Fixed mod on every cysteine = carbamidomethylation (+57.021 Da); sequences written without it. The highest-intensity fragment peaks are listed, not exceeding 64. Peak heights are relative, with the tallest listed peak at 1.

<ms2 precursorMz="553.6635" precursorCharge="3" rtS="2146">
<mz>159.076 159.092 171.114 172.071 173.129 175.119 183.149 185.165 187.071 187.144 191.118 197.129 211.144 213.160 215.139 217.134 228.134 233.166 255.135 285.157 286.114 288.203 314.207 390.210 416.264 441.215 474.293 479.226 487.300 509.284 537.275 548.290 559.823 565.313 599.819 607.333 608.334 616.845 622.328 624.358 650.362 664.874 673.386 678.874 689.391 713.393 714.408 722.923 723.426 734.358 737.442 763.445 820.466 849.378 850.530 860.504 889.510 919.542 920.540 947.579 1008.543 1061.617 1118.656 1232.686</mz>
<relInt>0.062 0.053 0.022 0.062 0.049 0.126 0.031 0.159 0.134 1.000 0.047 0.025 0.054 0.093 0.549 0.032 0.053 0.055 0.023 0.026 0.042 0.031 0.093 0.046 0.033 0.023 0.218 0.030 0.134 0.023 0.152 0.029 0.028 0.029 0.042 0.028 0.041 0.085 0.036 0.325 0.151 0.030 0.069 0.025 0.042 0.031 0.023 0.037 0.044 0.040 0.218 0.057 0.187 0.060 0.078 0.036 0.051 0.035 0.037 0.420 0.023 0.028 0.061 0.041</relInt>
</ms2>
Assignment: TLVLNGNPLLHAQLR
P(correct): 99%
Close rivals: none in contention
Formula: C74H127N23O20 | Mass error: +3.6 ppm | Intensity explained: 71% | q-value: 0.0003 | Organism: Homo sapiens | Precursor neutral mass: 1657.969 Da | Termini: one end was not made by the enzyme | Residues the ladder does not order: T1-L2
Annotation:
187.144 → a_2
215.139 → b_2
947.579 → y_8
624.358 → y_5
737.442 → y_6
474.293 → y_8++
185.165 → internal LV-CO
487.300 → y_4
175.119 → y_1
213.160 → internal LV
314.207 → b_3
616.845 → y_11++
850.530 → y_7
673.386 → y_12++
172.071 → internal NG
211.144 → internal PL
228.134 → internal LN
723.426 → y_13++ isotope
286.114 → internal NGN
1232.686 → y_11
608.334 → y_11-NH3++
722.923 → y_13++
416.264 → y_3
183.149 → internal PL-CO
288.203 → y_2
664.874 → y_12-NH3++
607.333 → y_5-NH3
559.823 → y_10++
1061.617 → y_9
285.157 → internal LNG
197.129 → b_2-H2O
714.408 → y_13-NH3++

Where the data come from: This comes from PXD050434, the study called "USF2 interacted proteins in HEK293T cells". Derived from Homo sapiens. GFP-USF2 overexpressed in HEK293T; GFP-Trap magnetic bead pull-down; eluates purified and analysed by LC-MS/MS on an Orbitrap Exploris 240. Sample conditions: strain: HEK293T; material: cells; genotype: overexpression of GFP-USF2; treatment: GFP-Trap pull-down (bait GFP-USF2); extract: GFP-Trap eluate. Digestion was done with trypsin. Recorded with HCD fragmentation (instrument: Orbitrap Exploris 240).